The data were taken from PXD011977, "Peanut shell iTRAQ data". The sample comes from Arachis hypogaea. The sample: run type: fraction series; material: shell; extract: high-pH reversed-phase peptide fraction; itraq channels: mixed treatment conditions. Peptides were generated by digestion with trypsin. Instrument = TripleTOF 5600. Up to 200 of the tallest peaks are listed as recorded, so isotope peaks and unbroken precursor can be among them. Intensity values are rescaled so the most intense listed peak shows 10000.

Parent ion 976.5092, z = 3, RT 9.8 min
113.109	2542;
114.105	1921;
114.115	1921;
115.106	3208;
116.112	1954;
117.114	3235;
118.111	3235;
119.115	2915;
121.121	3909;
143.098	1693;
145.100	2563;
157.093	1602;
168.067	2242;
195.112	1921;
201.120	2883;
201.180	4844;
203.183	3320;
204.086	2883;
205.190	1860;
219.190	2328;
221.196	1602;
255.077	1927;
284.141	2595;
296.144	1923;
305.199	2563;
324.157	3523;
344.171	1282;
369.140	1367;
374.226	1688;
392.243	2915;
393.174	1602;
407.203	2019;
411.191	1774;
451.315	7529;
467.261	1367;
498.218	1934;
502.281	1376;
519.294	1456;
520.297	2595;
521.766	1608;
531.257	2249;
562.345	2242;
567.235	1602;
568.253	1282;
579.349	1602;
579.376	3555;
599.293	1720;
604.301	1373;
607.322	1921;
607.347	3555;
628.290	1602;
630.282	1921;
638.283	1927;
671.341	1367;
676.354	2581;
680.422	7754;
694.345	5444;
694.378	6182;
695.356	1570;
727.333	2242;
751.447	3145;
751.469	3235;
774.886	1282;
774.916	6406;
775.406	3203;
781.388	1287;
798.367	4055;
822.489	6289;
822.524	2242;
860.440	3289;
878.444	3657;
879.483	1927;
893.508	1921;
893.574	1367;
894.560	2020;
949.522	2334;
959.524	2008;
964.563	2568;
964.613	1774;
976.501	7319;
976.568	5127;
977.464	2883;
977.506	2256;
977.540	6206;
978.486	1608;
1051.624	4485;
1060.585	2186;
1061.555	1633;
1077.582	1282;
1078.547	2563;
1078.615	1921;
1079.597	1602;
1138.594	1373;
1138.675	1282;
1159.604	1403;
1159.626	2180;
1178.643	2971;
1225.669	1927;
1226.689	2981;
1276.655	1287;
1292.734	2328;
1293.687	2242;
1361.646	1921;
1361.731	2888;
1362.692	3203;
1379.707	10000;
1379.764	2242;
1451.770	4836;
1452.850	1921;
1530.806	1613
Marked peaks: 113.11 (tag reporter) | 114.11 (tag reporter) | 114.12 (tag reporter) | 115.11 (tag reporter) | 116.11 (tag reporter) | 117.11 (tag reporter) | 118.11 (tag reporter) | 119.12 (tag reporter) | 121.12 (tag reporter) | 195.11 (internal PP) | 324.16 (internal PPE) | 392.24 (b1+) | 451.32 (y1+) | 498.22 (internal PPESS) | 520.30 (b2+) | 562.35 (y2-NH3+) | 579.35 (a3+) | 579.38 (y2+) | 607.35 (b3+) | 676.35 (b4-H2O+) | 680.42 (y3+) | 694.38 (b4+) | 751.47 (y4+) | 774.92 (y13++) | 822.49 (y5+) | 860.44 (b6-H2O+) | 878.44 (b6+) | 959.52 (b7-H2O+) | 964.56 (y7+) | 976.50 (precursor+++) | 1051.62 (y8+) | 1061.56 (b8-NH3+) | 1078.55 (b8+) | 1159.63 (b9-H2O+) | 1225.67 (y10+) | 1362.69 (b11-NH3+) | 1379.71 (b11+) | 1451.77 (y12+) | 1530.81 (y13-H2O+)
Best candidate: (+304.21)-SQSSPSVTVDSPPESSSAAAATQK(+304.21) (99%)
Molecular formula: C108[13C]14H203N33[15N]2O47
Precursor error: +2.6 ppm
Intensity explained: 47%
Source protein: Dihydroxy-acid dehydratase (Ahy_B04g069398, A0A444ZCI6)
Position in protein: 27-50
Protein's organism: Arachis hypogaea
Specificity: one end was not made by the enzyme
Residues whose order the peaks leave open: P5-S6, V7-T8, V9-S11, P13-E14